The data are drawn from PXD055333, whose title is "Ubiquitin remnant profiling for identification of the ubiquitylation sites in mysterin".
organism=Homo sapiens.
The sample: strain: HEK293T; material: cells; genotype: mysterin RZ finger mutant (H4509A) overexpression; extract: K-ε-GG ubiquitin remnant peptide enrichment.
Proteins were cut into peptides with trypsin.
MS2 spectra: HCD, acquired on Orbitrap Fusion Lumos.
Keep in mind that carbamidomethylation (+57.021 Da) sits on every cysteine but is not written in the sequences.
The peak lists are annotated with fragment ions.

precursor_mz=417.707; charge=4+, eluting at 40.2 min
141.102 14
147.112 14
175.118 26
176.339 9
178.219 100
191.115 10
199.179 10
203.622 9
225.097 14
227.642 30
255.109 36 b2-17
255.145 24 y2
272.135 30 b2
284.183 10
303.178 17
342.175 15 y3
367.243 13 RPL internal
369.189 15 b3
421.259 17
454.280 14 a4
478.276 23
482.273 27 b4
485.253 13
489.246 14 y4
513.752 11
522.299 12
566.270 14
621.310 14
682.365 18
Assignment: DRPLCK(gg)SHAFSHV (very high, 99%)
Bond coverage: 6 of 12 | From protein: PDZ and LIM domain protein 7 (PDLIM7, Q9NR12) | Protein positions: 445-457 | Species: Homo sapiens | Stretches of unproven order: D1-R2, C5-A9, H12-V13